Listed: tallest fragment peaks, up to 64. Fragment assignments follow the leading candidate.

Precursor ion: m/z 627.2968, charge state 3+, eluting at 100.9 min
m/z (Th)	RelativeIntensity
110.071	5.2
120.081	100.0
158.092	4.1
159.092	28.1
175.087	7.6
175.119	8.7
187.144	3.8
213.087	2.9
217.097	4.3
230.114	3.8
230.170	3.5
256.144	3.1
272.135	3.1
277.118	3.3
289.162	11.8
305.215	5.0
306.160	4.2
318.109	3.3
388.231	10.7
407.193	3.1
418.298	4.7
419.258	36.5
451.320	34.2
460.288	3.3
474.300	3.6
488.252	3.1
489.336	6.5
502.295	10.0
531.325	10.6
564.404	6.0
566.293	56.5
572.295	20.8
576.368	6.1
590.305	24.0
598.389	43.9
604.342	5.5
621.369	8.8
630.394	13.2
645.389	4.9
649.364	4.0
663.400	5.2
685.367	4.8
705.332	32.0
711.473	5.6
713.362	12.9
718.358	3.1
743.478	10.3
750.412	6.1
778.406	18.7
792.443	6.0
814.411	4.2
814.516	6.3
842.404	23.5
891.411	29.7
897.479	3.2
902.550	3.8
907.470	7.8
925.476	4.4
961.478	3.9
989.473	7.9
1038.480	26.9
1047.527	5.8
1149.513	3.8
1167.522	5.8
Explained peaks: 175.12 [y1+ +R]; 289.16 [y3+ +GG]; 388.23 [y4+ +V]; 590.31 [y5+ +W(ox)]; 705.33 [y6+ +D]; 891.41 [y7+ +W]; 1038.48 [y8+ +F]; 1167.52 [y9+ +E]; 419.26 [b1+ +(tmtpro)-N]; 566.29 [b2+ +M(ox)]; 713.36 [b3+ +F]; 842.40 [b4+ +E]; 989.47 [b5+ +F]; 158.09 [y1-NH3+]; 272.14 [y3-NH3+]; 1149.51 [y9-H2O+]; 502.30 [b2-CH4SO+]; 649.36 [b3-CH4SO+]; 778.41 [b4-CH4SO+]; 925.48 [b5-CH4SO+]; 685.37 [a3+]; 814.41 [a4+]; 961.48 [a5+]; 277.12 [internal FE]; 318.11 [internal DW(ox)]; 120.08 [imm(F)]; 159.09 [imm(W)]; 305.22 [whole tag]
Hits:
#1 (tmtpro)-NM(ox)FEFWDW(ox)VGGR (prob. 0.90)
Mods: a TMTpro tag on the N-terminus, oxidation on M2 and oxidation on W8 | Formula: C81[13C]7H119N19[15N]2O23S | Calculated monoisotopic mass: 1878.8684 Da | Bond coverage: 10 of 11 | Organism: Rattus norvegicus | Observed mass: 1878.869 Da | Residues the ladder does not order: none

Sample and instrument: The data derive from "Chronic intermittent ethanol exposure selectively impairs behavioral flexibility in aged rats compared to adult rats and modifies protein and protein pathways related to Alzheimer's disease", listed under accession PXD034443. The analysed material came from Rattus norvegicus. Conditions of this sample: material: hippocampus; time: young adult (8 weeks old at start); tmt mix: ethanol gavage and water gavage rats; fraction: 7. Proteins were cut into peptides with trypsin. These spectra were measured on Q Exactive HF.